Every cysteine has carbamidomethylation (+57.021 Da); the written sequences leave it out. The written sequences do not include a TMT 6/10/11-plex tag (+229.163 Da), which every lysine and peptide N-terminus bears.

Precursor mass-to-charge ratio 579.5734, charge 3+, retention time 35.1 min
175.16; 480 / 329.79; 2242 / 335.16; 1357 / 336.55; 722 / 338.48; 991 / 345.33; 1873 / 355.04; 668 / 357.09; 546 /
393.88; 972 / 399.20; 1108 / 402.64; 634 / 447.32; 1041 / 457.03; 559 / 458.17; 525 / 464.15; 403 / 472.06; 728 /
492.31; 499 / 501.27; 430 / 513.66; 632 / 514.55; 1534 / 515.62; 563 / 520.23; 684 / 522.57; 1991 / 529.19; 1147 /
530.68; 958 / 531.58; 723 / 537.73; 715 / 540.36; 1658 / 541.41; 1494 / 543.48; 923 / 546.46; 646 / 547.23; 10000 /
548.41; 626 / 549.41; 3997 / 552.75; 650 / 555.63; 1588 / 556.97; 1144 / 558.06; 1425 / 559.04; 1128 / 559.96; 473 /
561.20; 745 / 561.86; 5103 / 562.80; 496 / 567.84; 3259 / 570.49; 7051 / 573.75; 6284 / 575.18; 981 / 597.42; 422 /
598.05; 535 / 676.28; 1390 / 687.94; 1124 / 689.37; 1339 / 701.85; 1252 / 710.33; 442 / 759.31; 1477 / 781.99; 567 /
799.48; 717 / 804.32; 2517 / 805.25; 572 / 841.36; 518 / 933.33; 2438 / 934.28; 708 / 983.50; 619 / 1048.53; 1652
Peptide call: GCQTQEDCGHCR
Reliability: 99%
Alternative assignments: none close
PTMs: only the fixed ones; Formula: C62[13C]4H106N23[15N]O25S3; Theoretical neutral mass: 1735.7028 Da; Precursor mass error: -2.5 ppm; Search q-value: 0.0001; Neutral mass: 1735.698 Da; Residues whose order the peaks leave open: G1-C2, Q5-E6
Ions assigned: 175.16 = y1+, 335.16 = y2+, 472.06 = y3+, 529.19 = y4+, 689.37 = y5+, 345.33 = y5++, 402.64 = y6++, 447.32 = b2+, 575.18 = b3+, 676.28 = b4+, 1048.53 = b7+, 701.85 = b10++, 781.99 = b11++, 547.23 = a3+, 393.88 = y6-H2O++ or b5-H2O++, 804.32 = y6+ or b5+, 933.33 = y7+ or b6+, 573.75 = parent-H2O+++

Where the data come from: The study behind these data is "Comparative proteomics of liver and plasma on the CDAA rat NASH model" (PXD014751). The biological source of the sample is Rattus norvegicus. The sample: strain: Han Wistar (RjHan:WI); time: 12 weeks on diet; diet: CDAA and CSAA animals mixed in one TMT plex. Enzyme: trypsin. Instrument used: Orbitrap Fusion Lumos. Fragmentation used: CID. Fragment tolerance: 0.5 m/z.